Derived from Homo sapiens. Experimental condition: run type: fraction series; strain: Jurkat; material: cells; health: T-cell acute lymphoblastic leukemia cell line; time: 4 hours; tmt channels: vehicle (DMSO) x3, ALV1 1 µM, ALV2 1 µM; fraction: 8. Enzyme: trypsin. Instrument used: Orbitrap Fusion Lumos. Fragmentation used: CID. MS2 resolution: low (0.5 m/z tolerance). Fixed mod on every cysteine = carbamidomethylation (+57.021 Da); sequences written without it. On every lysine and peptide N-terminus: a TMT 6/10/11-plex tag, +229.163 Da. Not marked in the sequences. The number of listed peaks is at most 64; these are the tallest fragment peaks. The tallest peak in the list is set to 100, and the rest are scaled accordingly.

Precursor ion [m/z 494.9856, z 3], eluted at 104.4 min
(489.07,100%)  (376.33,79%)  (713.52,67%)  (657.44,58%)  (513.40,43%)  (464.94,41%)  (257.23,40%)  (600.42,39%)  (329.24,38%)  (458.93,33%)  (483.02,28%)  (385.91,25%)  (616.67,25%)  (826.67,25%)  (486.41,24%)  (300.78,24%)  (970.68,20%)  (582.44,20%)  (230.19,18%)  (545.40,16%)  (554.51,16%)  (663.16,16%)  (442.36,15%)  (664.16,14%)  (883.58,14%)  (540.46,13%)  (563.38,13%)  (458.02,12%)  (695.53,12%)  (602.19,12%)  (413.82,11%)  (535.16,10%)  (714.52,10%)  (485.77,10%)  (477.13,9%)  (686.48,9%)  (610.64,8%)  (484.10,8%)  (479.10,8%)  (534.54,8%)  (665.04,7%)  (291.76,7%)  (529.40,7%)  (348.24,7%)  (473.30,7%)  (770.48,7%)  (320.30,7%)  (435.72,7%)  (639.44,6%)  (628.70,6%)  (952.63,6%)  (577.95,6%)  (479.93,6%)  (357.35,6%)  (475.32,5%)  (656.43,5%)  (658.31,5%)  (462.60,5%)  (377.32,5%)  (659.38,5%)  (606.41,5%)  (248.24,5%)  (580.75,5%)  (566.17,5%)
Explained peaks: 489.07: precursor-H2O(3+) | 376.33: y1 | 713.52: b5 | 657.44: y4 | 513.40: y2 or b3 | 257.23: y2(2+) or b3(2+) | 600.42: y3 or b4 | 329.24: b1 | 385.91: y5(2+) or y9(3+) | 826.67: b6 | 300.78: y3(2+) or b4(2+) | 970.68: b8 or y7 | 582.44: b4-H2O or y3-H2O | 545.40: b9-H2O(2+) | 554.51: b9(2+) | 442.36: y6(2+) or b7(2+) | 883.58: y6 or b7 | 695.53: b5-H2O | 413.82: b6(2+) | 714.52: b5+i | 485.77: y7(2+) or b8(2+) | 348.24: b5-H2O(2+) | 770.48: y5 | 639.44: y4-H2O | 577.95: y9(2+) | 357.35: b5(2+) | 658.31: y4+i | 377.32: y1+i
Best candidate: VALSLLGSHK
Match probability: 0.99
Modifications: only the fixed ones
Share of listed intensity explained: 64%
Cleavages seen: 4 of 9
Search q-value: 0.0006
Protein match: TBC1 domain family member 1 (TBC1D1, Q86TI0)
Order not fixed by the main ion series: A2-L5, G7-H9